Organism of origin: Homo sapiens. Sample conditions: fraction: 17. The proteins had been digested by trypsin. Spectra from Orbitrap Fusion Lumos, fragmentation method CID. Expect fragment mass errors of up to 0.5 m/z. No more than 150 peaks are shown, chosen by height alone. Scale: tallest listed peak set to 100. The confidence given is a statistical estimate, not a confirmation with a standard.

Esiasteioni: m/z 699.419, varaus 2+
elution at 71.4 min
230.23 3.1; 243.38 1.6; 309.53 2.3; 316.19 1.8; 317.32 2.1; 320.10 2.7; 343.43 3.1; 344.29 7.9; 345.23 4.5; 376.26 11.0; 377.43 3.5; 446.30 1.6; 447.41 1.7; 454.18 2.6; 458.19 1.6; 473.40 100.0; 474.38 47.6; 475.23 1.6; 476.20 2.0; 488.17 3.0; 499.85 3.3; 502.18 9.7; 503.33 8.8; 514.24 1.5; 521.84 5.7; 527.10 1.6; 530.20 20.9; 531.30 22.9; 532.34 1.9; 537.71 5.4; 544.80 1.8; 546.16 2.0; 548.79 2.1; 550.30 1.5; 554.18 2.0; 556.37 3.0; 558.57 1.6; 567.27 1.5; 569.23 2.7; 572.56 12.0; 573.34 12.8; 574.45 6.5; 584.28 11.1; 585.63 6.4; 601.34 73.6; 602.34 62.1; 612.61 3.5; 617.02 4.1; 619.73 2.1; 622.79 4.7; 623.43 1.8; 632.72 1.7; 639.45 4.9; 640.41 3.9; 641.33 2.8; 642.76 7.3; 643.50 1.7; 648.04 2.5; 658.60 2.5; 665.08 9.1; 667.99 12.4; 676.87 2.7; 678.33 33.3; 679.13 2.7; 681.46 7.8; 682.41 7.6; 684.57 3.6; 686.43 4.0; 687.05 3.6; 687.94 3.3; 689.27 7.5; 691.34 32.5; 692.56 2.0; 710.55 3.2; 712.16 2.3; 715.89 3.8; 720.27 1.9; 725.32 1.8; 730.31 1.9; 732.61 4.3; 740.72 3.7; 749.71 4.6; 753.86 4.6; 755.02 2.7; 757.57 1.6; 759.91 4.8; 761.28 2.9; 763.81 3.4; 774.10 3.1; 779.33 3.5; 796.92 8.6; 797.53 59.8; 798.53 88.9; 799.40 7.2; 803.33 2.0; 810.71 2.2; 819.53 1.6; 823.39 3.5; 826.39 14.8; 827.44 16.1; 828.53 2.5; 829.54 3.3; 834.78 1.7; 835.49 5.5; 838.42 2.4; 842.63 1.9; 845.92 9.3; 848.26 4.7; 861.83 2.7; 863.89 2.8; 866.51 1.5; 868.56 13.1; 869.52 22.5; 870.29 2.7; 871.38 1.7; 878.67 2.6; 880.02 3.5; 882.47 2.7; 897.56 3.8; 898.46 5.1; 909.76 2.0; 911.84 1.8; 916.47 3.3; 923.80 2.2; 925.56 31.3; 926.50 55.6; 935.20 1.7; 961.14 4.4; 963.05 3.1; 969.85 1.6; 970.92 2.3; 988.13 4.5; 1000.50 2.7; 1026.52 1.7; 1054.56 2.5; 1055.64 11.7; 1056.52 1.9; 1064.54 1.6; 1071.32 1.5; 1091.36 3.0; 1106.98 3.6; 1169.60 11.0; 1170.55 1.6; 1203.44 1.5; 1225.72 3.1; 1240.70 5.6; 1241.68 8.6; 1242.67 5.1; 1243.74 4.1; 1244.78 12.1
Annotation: 344.29 = b1; 376.26 = y1; 377.43 = y1 isotope; 473.40 = y2; 502.18 = a2; 530.20 = b2; 572.56 = y3; 573.34 = a3; 584.28 = b3-17; 601.34 = b3; 681.46 = b4-17; 691.34 = precursor-17^2+; 797.53 = y5; 826.39 = b5; 868.56 = y6; 925.56 = b6; 1054.56 = y7
Candidate: [TMT6plex]-NWAPQVPK[TMT6plex], 99%
Modified residues: a TMT 6/10/11-plex tag on the N-terminus and a TMT 6/10/11-plex tag on K8; Molecular formula: C60[13C]8H106N14[15N]2O15; Share of listed intensity explained: 35%; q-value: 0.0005; Species: Homo sapiens